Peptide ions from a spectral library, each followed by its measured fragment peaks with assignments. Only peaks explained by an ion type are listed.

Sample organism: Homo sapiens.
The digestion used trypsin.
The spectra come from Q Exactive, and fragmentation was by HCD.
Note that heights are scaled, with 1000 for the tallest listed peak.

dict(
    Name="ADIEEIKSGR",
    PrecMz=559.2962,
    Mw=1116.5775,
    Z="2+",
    mz_values=[102.055,112.087,158.092,159.076,175.119,187.071,201.123,215.139,229.118,231.097,232.140,241.081,242.186,243.134,259.092,272.160,280.679,300.155,319.172,336.195,345.199,358.161,372.176,400.716,401.202,409.721,411.187,429.198,430.240,447.267,457.259,466.263,487.203,514.772,523.777,540.230,543.323,550.286,643.326,671.323,671.382,672.371,689.393,800.424,818.434,931.518,1046.549],
    intensity_values=[25,10,19,95,81,139,126,99,51,12,69,19,28,169,82,48,29,180,303,114,47,35,114,187,26,224,26,121,22,509,29,441,33,27,195,30,24,56,12,19,71,26,810,138,1000,214,43],
    ion=["immonium E","immonium R-NH3","y1-NH3","a2","y1","b2","internal DI-CO","internal IE-CO","internal DI","internal EE-CO","y2","internal EE-H2O","internal IK","internal IE","internal EE","a3","y5++","b3","y3","y6-H2O++","y6++","internal DIE","internal IEE","y7-H2O++","a4","y7++","b4-H2O","b4","y4-NH3","y4","y8-H2O++","y8++","internal DIEE","y9-H2O++","y9++","b5-H2O","y5-NH3","parent-H2O++","a6","b6","y6-H2O","y6-NH3","y6","y7-H2O","y7","y8","y9"]
)
Confidence in the match: 0.99